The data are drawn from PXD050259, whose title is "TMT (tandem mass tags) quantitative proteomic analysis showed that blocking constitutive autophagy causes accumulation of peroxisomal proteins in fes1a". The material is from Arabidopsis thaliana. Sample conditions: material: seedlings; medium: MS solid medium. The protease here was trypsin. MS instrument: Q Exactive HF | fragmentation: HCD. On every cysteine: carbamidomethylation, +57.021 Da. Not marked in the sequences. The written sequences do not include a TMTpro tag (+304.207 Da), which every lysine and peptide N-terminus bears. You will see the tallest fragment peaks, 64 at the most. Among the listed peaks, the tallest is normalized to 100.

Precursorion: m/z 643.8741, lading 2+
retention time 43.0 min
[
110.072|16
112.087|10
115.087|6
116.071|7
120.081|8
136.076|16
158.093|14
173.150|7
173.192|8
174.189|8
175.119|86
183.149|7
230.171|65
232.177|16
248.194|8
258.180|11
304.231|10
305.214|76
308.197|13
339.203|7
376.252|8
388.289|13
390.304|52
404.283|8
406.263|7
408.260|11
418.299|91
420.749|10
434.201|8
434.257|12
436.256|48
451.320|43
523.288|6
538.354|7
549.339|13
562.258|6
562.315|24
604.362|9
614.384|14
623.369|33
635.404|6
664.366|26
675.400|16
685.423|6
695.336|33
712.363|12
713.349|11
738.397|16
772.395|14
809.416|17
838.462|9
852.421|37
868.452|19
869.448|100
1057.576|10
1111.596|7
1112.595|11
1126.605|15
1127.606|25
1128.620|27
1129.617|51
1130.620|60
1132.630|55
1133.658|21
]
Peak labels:
y1 +R: 175.119
y4 +SGD: 434.201
y5 +Q: 562.258
y7 +PI: 772.395
y8 +P: 869.448
b1 +L: 418.299
y1-NH3: 158.093
y8-NH3: 852.421
a1: 390.304
internal PPI: 308.197
internal PIQ: 339.203
internal PPIQ: 436.256
internal PPIQS: 523.288
immonium R-NH3: 112.087
cleaved tag: 305.214
Leading candidate: LPPIQSGDR
Conf.: very strong, 99%
Precursor error: +1.7 ppm
Intensity explained: 40%
Bond coverage: 5 of 8
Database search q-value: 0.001
Protein's organism: Arabidopsis thaliana